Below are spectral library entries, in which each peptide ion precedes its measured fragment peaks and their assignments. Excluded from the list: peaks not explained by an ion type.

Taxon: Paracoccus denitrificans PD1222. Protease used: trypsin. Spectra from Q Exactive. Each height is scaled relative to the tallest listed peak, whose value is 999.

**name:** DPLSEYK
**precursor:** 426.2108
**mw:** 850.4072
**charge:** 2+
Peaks
[60.05,21] "immonium S"
[70.07,405] "immonium P"
[84.05,66] "immonium E-H2O"
[84.08,205] "immonium K-NH3"
[86.10,999] "immonium L/I"
[88.04,67] "a1"
[102.06,129] "immonium E"
[129.10,186] "y1-H2O"
[130.09,95] "y1-NH3"
[136.08,146] "immonium Y"
[147.11,166] "y1"
[173.13,16] "int(LS-CO)"
[183.11,19] "int(LS-H2O)"
[183.15,49] "int(PL-CO)"
[185.09,144] "a2"
[189.09,21] "int(SE-CO)"
[201.12,55] "int(LS)"
[211.14,15] "int(PL)"
[213.09,124] "b2"
[217.08,71] "int(SE)"
[310.18,140] "y2"
[312.16,19] "int(LSE-H2O)"
[330.16,15] "int(LSE)"
[368.70,90] "y6²⁺"
[417.21,14] "precursor-H2O²⁺"
[526.25,160] "y4"
[639.34,99] "y5"
END
Posterior probability: 95%

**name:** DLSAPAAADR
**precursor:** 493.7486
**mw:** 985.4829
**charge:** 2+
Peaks
[70.07,141] "immonium P"
[86.10,571] "immonium L/I"
[88.04,46] "a1"
[112.09,30] "immonium R-NH3"
[131.08,30] "int(SA-CO)"
[141.10,58] "int(AP-CO)"
[158.09,26] "y1-NH3"
[159.08,35] "int(SA)"
[169.10,55] "int(AP)"
[175.12,260] "y1"
[201.12,999] "a2"
[211.11,24] "b2-H2O"
[229.12,301] "b2"
[240.13,23] "int(APA)"
[298.14,359] "b3-H2O"
[300.66,245] "y6²⁺"
[311.17,32] "int(APAA)"
[316.15,120] "b3"
[369.18,82] "b4-H2O"
[426.20,22] "int(PAAAD)"
[432.22,70] "y4"
[503.26,73] "y5"
[583.29,38] "y6-NH3"
[600.31,680] "y6"
[671.35,100] "y7"
[758.38,337] "y8"
END
Posterior probability: 99%

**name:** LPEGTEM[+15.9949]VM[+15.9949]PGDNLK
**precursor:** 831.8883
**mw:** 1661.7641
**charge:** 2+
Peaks
[129.10,98] "y1-H2O"
[130.09,74] "y1-NH3"
[147.11,216] "y1"
[183.15,312] "a2"
[199.11,68] "int(PE-CO)"
[211.14,241] "b2"
[227.10,209] "int(PE)"
[260.20,56] "y2"
[284.12,59] "int(PEG)"
[340.19,93] "b3"
[374.24,218] "y3"
[384.15,84] "int(PGDN)"
[385.17,80] "int(PEGT)"
[643.34,999] "y6"
[726.38,185] "y7-CH4SO"
[743.35,429] "y14-CH4SO²⁺"
[775.35,302] "y14²⁺"
[790.38,210] "y7"
[799.89,304] "precursor-CH4SO²⁺"
[823.38,69] "precursor-NH3²⁺"
[873.40,76] "b8"
[1020.44,101] "b9"
[1101.52,61] "y10-CH4SO"
[1165.53,96] "y10"
[1259.60,84] "y12-CH4SO"
END
Posterior probability: 99%

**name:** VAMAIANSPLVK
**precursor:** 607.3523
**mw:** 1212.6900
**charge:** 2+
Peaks
[84.08,149] "immonium K-NH3"
[86.10,999] "immonium L/I"
[87.06,59] "immonium N"
[104.05,988] "immonium M"
[129.10,315] "y1-H2O"
[130.09,134] "y1-NH3"
[143.12,496] "a2"
[147.11,272] "y1"
[157.13,168] "int(AI-CO)"
[171.11,808] "b2"
[175.09,300] "int(AM-CO)"
[183.15,62] "int(PL-CO)"
[185.13,175] "int(AI)"
[185.17,433] "int(LV-CO)"
[203.09,503] "int(AM)"
[211.14,89] "int(PL)"
[213.16,158] "int(LV)"
[246.18,104] "y2"
[273.12,45] "int(ANS)"
[274.12,287] "int(AMA)"
[298.18,61] "int(SPL)"
[302.15,555] "b3"
[310.21,60] "int(PLV)"
[316.17,88] "int(MAI)"
[345.19,112] "a4"
[373.19,294] "b4"
[387.21,112] "int(AMAI)"
[456.32,444] "y4"
[543.35,180] "y5"
[657.39,299] "y6"
[728.43,897] "y7"
[841.52,567] "y8"
[912.55,444] "y9"
[1043.59,216] "y10"
[1114.62,66] "y11"
END
Posterior probability: 99%